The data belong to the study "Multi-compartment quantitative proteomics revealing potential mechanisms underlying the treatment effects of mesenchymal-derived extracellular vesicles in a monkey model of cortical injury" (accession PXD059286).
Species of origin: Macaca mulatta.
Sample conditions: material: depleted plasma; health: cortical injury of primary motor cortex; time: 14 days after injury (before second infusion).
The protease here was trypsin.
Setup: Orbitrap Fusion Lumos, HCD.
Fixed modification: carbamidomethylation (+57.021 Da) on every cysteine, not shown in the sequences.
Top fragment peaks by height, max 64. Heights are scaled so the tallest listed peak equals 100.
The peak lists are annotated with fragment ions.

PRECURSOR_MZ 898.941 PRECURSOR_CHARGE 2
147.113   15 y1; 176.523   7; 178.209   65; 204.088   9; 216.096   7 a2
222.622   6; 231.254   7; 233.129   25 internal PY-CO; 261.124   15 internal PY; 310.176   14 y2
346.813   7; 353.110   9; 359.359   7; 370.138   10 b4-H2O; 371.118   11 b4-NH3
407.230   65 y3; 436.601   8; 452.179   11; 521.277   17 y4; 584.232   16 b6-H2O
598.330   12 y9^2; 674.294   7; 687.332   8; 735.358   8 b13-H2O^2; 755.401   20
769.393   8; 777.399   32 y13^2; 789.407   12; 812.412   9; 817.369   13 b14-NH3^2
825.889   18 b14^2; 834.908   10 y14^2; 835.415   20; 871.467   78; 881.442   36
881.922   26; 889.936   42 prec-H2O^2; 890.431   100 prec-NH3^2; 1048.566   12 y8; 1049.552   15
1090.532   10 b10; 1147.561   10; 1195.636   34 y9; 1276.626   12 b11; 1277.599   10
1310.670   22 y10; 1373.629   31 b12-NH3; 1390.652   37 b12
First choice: QDGSVDFGRKWNPYK (prob. 0.99)
Theoretical neutral mass: 1795.8642 Da; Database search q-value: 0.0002; Order not fixed by the main ion series: G3-V5, G8-K10